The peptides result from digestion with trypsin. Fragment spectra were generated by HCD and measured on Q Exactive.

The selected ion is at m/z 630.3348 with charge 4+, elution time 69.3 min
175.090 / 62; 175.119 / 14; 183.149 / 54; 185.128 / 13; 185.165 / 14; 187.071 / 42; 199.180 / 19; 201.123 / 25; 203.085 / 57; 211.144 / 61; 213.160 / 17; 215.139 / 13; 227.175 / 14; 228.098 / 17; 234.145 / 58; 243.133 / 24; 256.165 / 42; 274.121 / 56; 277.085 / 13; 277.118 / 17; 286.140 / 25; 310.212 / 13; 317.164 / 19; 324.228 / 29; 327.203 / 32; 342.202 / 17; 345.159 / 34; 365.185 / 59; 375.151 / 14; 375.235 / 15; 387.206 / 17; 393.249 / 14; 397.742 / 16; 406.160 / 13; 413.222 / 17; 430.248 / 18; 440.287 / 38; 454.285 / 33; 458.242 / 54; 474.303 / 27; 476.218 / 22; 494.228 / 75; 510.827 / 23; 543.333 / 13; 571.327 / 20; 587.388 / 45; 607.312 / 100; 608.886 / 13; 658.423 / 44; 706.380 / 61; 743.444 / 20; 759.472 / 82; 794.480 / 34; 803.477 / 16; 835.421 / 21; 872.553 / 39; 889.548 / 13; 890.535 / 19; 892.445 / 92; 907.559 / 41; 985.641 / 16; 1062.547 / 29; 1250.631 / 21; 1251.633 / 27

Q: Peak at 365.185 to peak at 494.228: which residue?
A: The peaks are 129.043 apart, matching glutamate (E) with residue mass 129.043.

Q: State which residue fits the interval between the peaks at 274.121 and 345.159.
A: The peaks are 71.038 apart, matching alanine (A) with residue mass 71.037.

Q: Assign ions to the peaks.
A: a2 175.090 | internal PL-CO 183.149 | internal AL 185.128 | internal VL-CO 185.165 | internal GE 187.071 | internal LL-CO 199.180 | internal LS 201.123 | b2 203.085 | internal PL 211.144 | internal VL 213.160 | internal LE-CO 215.139 | internal LL 227.175 | y2 234.145 | internal LE 243.133 | internal AAL 256.165 | b3 274.121 | internal GEV 286.140 | a4 317.164 | internal PLL 324.228 | internal EVL 342.202 | b4 345.159 | y3 365.185 | internal SGET 375.151 | internal MAAL 387.206 | a5 430.248 | b5 458.242 | y4-H2O 476.218 | y4 494.228 | a6 543.333 | b6 571.327 | y5 607.312 | y6 706.380 | y7 835.421 | y8 892.445 | y10 1062.547 | y12 1250.631 | y12 isotope 1251.633

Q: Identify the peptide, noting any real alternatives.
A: AMAALLSGETPLLSTGLGEVLEMSK
Match confidence: confident, 99%

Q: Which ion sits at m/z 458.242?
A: m/z 458.242: b5, the first 5 residues (AMAAL), charge 1+.

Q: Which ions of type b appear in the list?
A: b2, b3, b4, b5 and b6.

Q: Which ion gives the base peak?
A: It is y5 at m/z 607.312: the last 5 residues (LEMSK), charge 1+.

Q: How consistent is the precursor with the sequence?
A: Theoretical m/z 630.3340; mass error +1.2 ppm.